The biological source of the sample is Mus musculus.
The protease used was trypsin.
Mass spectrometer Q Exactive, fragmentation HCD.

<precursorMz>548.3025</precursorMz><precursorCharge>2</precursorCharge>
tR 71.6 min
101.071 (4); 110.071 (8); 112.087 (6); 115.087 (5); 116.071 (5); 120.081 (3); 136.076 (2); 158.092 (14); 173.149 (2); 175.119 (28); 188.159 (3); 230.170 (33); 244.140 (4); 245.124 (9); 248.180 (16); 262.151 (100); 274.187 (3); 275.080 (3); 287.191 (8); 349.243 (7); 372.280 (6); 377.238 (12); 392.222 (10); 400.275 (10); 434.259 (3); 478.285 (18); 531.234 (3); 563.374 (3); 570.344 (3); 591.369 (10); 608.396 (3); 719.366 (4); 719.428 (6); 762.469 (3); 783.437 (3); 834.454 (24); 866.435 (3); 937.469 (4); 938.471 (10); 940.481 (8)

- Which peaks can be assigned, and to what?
  175.119 y1+ +R, 262.151 y2+ +S, 719.366 y6+, 377.238 b1+ +(+229.16)-F, 478.285 b2+ +T, 591.369 b3+ +L, 719.428 b4+ +Q, 834.454 b5+ +D, 158.092 y1-NH3+, 244.140 y2-H2O+, 245.124 y2-NH3+, 349.243 a1+, 563.374 a3+, 101.071 immonium Q, 112.087 immonium R-NH3, 120.081 immonium F, 230.170 intact tag

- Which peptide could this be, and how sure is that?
  (+229.16)-FTLQDSR
P(correct): 0.99

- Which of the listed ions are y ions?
  y1, y2 and y6.

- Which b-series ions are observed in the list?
  b1, b2, b3, b4 and b5.

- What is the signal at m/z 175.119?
  At m/z 175.119: y1+, corresponding to the last residue (R), charge 1+.